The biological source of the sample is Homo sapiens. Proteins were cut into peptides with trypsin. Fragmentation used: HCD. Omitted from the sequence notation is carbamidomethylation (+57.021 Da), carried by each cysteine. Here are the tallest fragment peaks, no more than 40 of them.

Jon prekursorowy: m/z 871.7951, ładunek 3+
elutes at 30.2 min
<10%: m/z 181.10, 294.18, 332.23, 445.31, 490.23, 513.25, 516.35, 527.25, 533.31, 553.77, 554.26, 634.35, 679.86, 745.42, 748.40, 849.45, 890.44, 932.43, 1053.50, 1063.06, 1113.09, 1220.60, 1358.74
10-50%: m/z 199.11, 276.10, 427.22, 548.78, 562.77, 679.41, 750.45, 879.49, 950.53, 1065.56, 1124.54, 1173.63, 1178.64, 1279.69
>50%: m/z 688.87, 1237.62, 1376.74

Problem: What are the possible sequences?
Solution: GAM[+15.9949]LTNTGKYAIPTIDAEAYAIGKK
Probability: 99%
Lower-ranked matches: none found

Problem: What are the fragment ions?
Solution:
332.23 y3
445.31 y4
516.35 y5
679.41 y6
750.45 y7
879.49 y8
950.53 y9
1065.56 y10
1178.64 y11
1279.69 y12
1376.74 y13
688.87 y13^2+
745.42 y14^2+
1113.09 y21^2+
276.10 b3
490.23 b5
890.44 b9
1053.50 b10
527.25 b10^2+
1124.54 b11
562.77 b11^2+
1237.62 b12
1358.74 y13-18
679.86 y13-18^2+
553.77 b11-18^2+
554.26 b11-17^2+
1173.63 b12-64
1220.60 b12-17
181.10 internal PT-18
199.11 internal PT
427.22 internal PTID